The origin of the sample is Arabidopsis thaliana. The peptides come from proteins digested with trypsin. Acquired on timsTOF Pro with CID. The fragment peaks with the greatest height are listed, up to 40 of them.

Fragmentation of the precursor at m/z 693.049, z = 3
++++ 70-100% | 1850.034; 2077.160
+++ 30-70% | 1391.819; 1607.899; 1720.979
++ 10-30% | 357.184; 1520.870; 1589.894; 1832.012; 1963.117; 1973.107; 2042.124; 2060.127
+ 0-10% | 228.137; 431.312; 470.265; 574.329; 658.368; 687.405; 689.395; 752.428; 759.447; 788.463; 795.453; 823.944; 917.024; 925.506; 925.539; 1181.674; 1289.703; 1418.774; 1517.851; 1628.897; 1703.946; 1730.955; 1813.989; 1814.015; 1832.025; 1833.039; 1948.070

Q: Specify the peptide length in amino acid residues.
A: The peptide has 18 residues.

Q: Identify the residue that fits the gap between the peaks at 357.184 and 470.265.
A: Measured gap 113.081 versus residue mass 113.084: a match to leucine or isoleucine (L/I).

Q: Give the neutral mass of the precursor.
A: 2076.125 Da, from (m/z − 1.00728) × 3.

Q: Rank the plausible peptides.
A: NLELSEPIKQHVEEKVGK [99%]

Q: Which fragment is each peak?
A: 228.137: b2, 357.184: b3, 431.312: y4, 470.265: b4, 574.329: y15+++, 687.405: y12-H2O++, 689.395: y6, 752.428: y13-NH3++, 788.463: y7, 795.453: y14-H2O++, 823.944: b14++, 925.506: y16++, 925.539: y8, 1181.674: y10, 1289.703: b11, 1391.819: y12, 1520.870: y13, 1589.894: y14-H2O, 1607.899: y14, 1703.946: y15-NH3, 1720.979: y15, 1832.012: y16-H2O, 1850.034: y16, 1963.117: y17, 2077.160: precursor